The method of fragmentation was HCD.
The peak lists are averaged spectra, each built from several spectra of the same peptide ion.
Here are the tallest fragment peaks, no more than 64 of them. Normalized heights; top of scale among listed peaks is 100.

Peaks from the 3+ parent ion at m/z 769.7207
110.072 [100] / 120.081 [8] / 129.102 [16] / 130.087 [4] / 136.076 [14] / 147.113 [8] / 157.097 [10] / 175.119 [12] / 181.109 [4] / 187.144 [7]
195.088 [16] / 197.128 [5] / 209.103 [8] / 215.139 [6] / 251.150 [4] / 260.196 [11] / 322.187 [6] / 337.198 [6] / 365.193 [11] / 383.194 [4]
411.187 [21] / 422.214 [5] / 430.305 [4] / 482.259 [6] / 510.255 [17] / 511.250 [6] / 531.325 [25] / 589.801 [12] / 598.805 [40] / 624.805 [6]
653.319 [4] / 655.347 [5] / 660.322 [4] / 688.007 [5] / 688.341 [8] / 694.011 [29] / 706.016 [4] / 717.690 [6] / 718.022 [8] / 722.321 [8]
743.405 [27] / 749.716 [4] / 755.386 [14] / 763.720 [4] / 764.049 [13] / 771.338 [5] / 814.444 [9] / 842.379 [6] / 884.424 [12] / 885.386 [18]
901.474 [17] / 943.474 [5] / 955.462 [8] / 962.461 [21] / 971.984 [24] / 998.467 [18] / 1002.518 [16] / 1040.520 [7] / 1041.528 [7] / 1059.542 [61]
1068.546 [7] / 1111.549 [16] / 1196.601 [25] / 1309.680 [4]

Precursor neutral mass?
That works out to 2306.140 Da: (m/z − 1.00728) × 3.

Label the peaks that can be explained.
mz,ion
175.119,y1
531.325,y5
743.405,y7
814.444,y8
901.474,y9
1002.518,y10
1059.542,y11
1196.601,y12
598.805,y12²⁺
1309.680,y13
655.347,y13²⁺
943.474,y18²⁺
971.984,y19²⁺
1040.520,y20²⁺
694.011,y20³⁺
717.690,y21³⁺
157.097,b1
365.193,b3
422.214,b4
722.321,b7
885.386,b8
998.467,b9
1111.549,b10
624.805,b11²⁺
653.319,b12²⁺
1041.528,y11-H2O
589.801,y12-H2O²⁺
129.102,a1
337.198,a3
763.720,precursor-H2O³⁺
764.049,precursor-NH3³⁺
181.109,internal-AH-CO
195.088,internal-HG
209.103,internal-AH
251.150,internal-IH
110.072,imm H
136.076,imm Y
718.022,y21³⁺ M+1

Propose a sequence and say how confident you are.
[Carbamyl]-LAHGNGEYLIHGTSAPDSVGLR
Estimated confidence: near certain